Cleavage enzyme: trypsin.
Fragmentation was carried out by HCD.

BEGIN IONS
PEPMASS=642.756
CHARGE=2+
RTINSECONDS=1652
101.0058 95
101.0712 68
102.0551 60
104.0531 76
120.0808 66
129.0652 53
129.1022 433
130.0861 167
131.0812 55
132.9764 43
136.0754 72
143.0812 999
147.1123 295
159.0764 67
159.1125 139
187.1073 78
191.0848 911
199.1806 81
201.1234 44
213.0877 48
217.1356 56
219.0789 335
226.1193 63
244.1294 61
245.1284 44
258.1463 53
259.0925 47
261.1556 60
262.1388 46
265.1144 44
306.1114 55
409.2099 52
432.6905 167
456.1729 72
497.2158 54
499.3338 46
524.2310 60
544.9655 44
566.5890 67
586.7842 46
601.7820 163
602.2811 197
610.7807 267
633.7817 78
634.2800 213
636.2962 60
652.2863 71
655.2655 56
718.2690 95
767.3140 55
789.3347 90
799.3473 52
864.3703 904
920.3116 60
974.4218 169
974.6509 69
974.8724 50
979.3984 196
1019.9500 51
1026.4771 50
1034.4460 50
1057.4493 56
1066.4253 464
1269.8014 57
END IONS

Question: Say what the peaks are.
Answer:
- 147.1123: y1
- 262.1388: y2
- 409.2099: y3
- 524.2310: y4
- 652.2863: y5
- 767.3140: y6
- 864.3703: y7
- 432.6905: y7++
- 979.3984: y8
- 1066.4253: y9
- 219.0789: b2
- 306.1114: b3
- 129.1022: y1-H2O
- 130.0861: y1-NH3
- 244.1294: y2-H2O
- 634.2800: y5-H2O
- 191.0848: a2
- 213.0877: int. DP
- 456.1729: int. DPDQ
- 718.2690: int. PDQDFD
- 101.0712: Q immonium
- 104.0531: M immonium
- 120.0808: F immonium

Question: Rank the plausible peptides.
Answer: SMSDPDQDFDK
Probability: 0.99

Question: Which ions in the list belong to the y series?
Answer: y1, y2, y3, y4, y5, y6, y7, y8 and y9.

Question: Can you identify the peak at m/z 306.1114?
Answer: The identity of the m/z 306.1114 peak is b3: the first 3 residues (SMS), charge 1+.

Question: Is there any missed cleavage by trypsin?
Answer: None.

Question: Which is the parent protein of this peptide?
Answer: Serine/threonine-protein kinase MRCK beta (CDC42BPB, Q9Y5S2), residues 1657 to 1667.